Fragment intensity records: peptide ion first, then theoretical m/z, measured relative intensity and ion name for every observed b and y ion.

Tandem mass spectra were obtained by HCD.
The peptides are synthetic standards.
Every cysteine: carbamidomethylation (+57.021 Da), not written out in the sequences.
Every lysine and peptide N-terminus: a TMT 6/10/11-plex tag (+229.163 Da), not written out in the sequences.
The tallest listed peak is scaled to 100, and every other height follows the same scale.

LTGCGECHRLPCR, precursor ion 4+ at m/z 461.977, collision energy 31
175.119   27 y1, 333.497   4 y7^3+, 343.254   20 b1, 351.197   7 y5^2+, 395.519   7 y9^3+, 419.727   15 y6^2+, 432.202   9 y3, 434.208   3 b9^3+, 444.302   19 b2, 448.862   7 y10^3+
499.742   34 y7^2+, 501.323   37 b3, 545.286   5 y4, 564.263   14 y8^2+, 592.774   100 y9^2+, 661.354   7 b4, 672.790   21 y10^2+, 701.300   11 y11^2+, 718.376   8 b5

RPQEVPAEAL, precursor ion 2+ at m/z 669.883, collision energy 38
132.102   24 y1, 203.139   20 y2, 332.182   2 y3, 386.271   14 b1, 420.250   31 b5^2+, 468.777   37 b6^2+, 500.271   13 y5, 504.295   40 b7^2+, 568.817   100 b8^2+, 599.340   1 y6
604.335   24 b9^2+, 611.383   2 b3, 740.425   22 b4, 839.494   18 b5, 1007.584   7 b7, 1136.626   10 b8, 1207.663   2 b9

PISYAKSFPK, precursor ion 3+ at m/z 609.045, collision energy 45
327.223   4 b1, 376.276   34 y1, 440.307   27 b2, 473.328   100 y2, 527.339   32 b3, 532.847   2 y5^2+, 559.852   4 b6^2+, 568.366   2 y6^2+, 603.368   5 b7^2+, 620.397   12 y3
690.402   18 b4, 693.413   5 y8^2+, 707.429   17 y4, 761.440   15 b5

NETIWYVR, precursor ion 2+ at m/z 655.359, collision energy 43
175.119   100 y1, 274.187   12 y2, 344.213   24 b1, 437.251   12 y3, 473.256   36 b2, 574.303   77 b3, 623.330   13 y4, 687.387   69 b4, 736.414   6 y5, 837.462   11 y6
873.467   22 b5, 966.504   5 y7, 1036.530   5 b6

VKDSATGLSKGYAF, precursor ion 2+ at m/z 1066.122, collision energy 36
329.239   27 b1, 559.335   4 b7^2+, 686.497   23 b2, 801.523   100 b3, 814.466   21 y5, 838.021   40 b10^2+, 866.532   42 b11^2+, 888.555   12 b4, 901.498   26 y6, 902.006   11 y13^2+
948.064   51 b12^2+, 959.593   16 b5, 983.582   38 b13^2+, 1014.582   6 y7, 1060.640   11 b6, 1071.604   13 y8, 1117.662   10 b7, 1172.651   13 y9, 1230.746   19 b8, 1243.688   5 y10
1317.778   10 b9, 1330.720   26 y11, 1445.747   9 y12

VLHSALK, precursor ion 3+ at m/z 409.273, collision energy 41
290.194   18 b3^2+, 329.239   87 b1, 333.710   10 b4^2+, 369.229   2 b5^2+, 376.276   46 y1, 442.323   100 b2, 489.360   27 y2, 560.397   11 y3, 579.382   4 b3, 647.429   10 y4
666.414   1 b4

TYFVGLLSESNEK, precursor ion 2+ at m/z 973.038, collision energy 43
331.218   100 b1, 376.276   53 y1, 494.281   99 b2, 505.318   17 y2, 619.361   11 y3, 641.350   80 b3, 706.393   19 y4, 740.418   27 b4, 797.440   44 b5, 835.436   6 y5
910.524   19 b6, 922.468   12 y6, 1023.608   4 b7, 1035.552   7 y7, 1110.640   2 b8, 1148.636   2 y8, 1205.657   6 y9, 1304.726   1 y10

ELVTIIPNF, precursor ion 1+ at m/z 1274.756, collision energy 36
280.129   1 y2, 359.213   29 b1, 377.182   4 y3, 472.297   43 b2, 571.365   51 b3, 672.413   100 b4, 785.497   26 b5, 898.581   6 b6

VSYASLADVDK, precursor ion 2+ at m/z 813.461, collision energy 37
329.239   48 b1, 376.276   100 y1, 416.271   39 b2, 491.303   22 y2, 579.334   31 b3, 590.371   41 y3, 650.371   31 b4, 705.398   15 y4, 737.403   33 b5, 776.435   21 y5
850.487   15 b6, 889.519   9 y6, 921.524   11 b7, 976.551   15 y7, 1036.551   32 b8, 1047.588   11 y8, 1135.620   5 b9, 1210.652   5 y9, 1250.647   13 b10, 1297.684   14 y10

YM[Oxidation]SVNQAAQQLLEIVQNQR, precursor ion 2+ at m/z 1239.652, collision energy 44
175.119   43 y1, 303.178   16 y2, 393.234   100 b1, 417.220   18 y3, 540.269   17 b2, 545.279   35 y4, 627.301   20 b3, 644.347   30 y5, 726.369   13 b4, 757.432   46 y6
840.412   9 b5, 886.474   20 y7, 968.471   9 b6, 999.558   18 y8, 1039.508   10 b7, 1110.545   11 b8, 1112.642   17 y9, 1238.604   4 b9, 1240.701   10 y10, 1368.759   9 y11
1439.797   15 y12, 1510.834   14 y13, 1638.892   5 y14, 1752.935   8 y15, 1852.004   8 y16, 1939.036   3 y17

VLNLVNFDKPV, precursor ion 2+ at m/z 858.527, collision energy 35
215.139   12 y2, 329.239   100 b1, 442.323   48 b2, 556.366   63 b3, 572.397   97 y3, 669.450   46 b4, 687.424   10 y4, 751.461   53 b9^2+, 768.518   31 b5, 799.987   4 b10^2+
834.492   12 y5, 882.561   15 b6, 948.535   22 y6, 1029.629   8 b7, 1047.604   14 y7, 1144.656   40 b8, 1160.688   5 y8, 1274.731   10 y9, 1387.815   10 y10

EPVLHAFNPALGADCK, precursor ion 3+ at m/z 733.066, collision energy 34
359.213   11 b1, 376.276   11 y1, 403.242   100 b5^2+, 438.761   82 b6^2+, 446.742   4 y6^2+, 456.266   1 b2, 482.260   1 y7^2+, 512.295   30 b7^2+, 530.787   19 y8^2+, 536.306   36 y2
555.334   34 b3, 569.316   97 b8^2+, 587.808   1 y9^2+, 617.843   33 b9^2+, 651.333   20 y3, 653.361   38 b10^2+, 668.418   66 b4, 709.903   7 b11^2+, 722.370   17 y4, 738.414   5 b12^2+
773.933   1 b13^2+, 779.392   78 y5, 805.477   17 b5, 831.446   1 b14^2+, 876.514   11 b6, 892.476   38 y6, 963.513   11 y7, 1023.582   8 b7, 1060.566   42 y8, 1137.625   11 b8
1174.609   10 y9, 1321.677   6 y10, 1392.714   2 y11

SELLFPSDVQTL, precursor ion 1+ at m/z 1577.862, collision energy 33
317.202   4 b1, 361.208   1 y3, 446.245   25 b2, 559.329   49 b3, 672.413   100 b4, 759.388   13 y7, 819.481   96 b5, 906.457   8 y8, 916.534   3 b6, 1003.566   3 b7
1118.593   29 b8, 1217.661   9 b9, 1345.720   7 b10, 1446.768   2 b11